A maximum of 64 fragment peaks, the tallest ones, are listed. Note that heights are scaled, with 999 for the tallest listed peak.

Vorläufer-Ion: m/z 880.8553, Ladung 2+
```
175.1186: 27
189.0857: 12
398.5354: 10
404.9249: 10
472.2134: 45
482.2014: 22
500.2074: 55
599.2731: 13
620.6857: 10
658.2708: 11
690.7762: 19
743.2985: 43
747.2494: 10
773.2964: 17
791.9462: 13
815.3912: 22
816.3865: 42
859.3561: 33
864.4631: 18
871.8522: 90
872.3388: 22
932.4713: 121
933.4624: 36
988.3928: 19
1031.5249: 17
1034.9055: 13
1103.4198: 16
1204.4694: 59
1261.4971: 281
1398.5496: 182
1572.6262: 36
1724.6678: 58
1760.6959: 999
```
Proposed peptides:
- STSSHGTDEMESSSYR: near certain, 99%
PTMs: none | Monoisotopic mass: 1759.6955 Da | Mass error: +0.3 ppm | Intensity explained: 84% | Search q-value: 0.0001 | Protein match: PHD finger protein 6 (PHF6, Q8IWS0) | Protein positions: 181-196 | Species: Homo sapiens | Precursor neutral mass: 1759.696 Da
Fragment matches:
```
175.1186: 27 = y1
189.0857: 12 = b2
398.5354: 10 = unknown
404.9249: 10 = unknown
472.2134: 45 = a5
482.2014: 22 = b5-H2O
500.2074: 55 = b5
599.2731: 13 = y5
620.6857: 10 = unknown
658.2708: 11 = b7
690.7762: 19 = y12-H2O++
743.2985: 43 = y13++
747.2494: 10 = unknown
773.2964: 17 = b8
791.9462: 13 = unknown
815.3912: 22 = unknown
816.3865: 42 = unknown
859.3561: 33 = y7
864.4631: 18 = unknown
871.8522: 90 = precursor-H2O++
872.3388: 22 = precursor-NH3++
932.4713: 121 = unknown
933.4624: 36 = unknown
988.3928: 19 = y8
1031.5249: 17 = unknown
1034.9055: 13 = unknown
1103.4198: 16 = y9
1204.4694: 59 = y10
1261.4971: 281 = y11
1398.5496: 182 = y12
1572.6262: 36 = y14
1724.6678: 58 = unknown
1760.6959: 999 = precursor
```

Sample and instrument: Sample organism: Homo sapiens. Experimental condition: strain: HCT116; material: cells; treatment: doxorubicin and biotin; dose: doxorubicin 1 µM; biotin 50 µM; time: 24 h; medium: McCoy's 5A with dialyzed FBS; extract: streptavidin enrichment of biotinylated proteins. The protease used was trypsin. Acquisition was done on Q Exactive. Note that fragments of known charge are reported as if singly charged.